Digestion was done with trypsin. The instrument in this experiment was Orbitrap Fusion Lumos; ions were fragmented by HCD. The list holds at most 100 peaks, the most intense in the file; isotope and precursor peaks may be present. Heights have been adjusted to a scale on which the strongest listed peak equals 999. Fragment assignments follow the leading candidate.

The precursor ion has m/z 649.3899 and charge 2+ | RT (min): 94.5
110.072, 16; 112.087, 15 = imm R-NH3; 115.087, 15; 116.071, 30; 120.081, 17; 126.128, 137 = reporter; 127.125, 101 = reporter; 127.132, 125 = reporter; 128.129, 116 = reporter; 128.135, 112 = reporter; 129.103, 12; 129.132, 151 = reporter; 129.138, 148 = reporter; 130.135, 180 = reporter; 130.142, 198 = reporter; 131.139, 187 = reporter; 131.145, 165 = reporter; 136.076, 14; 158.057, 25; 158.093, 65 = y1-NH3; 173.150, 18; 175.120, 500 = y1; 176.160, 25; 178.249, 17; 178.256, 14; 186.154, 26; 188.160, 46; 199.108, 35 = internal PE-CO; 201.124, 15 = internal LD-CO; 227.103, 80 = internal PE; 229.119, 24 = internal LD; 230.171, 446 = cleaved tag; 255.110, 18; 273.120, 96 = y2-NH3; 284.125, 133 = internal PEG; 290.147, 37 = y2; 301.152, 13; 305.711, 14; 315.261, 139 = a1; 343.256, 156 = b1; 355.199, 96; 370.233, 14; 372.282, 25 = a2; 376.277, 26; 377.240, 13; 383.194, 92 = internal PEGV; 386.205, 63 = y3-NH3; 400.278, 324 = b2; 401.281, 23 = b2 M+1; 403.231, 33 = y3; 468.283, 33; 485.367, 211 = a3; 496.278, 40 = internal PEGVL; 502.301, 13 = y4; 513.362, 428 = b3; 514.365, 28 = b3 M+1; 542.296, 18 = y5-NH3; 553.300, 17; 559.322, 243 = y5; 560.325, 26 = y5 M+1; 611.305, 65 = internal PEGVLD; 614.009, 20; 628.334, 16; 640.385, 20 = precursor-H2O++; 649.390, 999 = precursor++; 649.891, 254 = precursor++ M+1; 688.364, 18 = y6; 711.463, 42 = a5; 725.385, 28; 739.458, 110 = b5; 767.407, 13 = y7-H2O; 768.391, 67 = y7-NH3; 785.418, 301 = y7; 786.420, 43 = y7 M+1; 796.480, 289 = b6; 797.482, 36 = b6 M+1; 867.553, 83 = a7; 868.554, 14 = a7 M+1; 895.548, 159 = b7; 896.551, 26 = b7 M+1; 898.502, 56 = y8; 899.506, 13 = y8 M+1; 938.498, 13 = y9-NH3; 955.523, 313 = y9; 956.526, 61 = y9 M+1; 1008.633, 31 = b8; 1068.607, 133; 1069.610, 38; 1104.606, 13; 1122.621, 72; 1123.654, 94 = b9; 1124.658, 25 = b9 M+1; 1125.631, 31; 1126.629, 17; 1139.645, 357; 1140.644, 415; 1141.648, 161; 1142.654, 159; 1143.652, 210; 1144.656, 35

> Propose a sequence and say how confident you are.
(+229.16)-LGLPEGVLDR (near certain, 99%)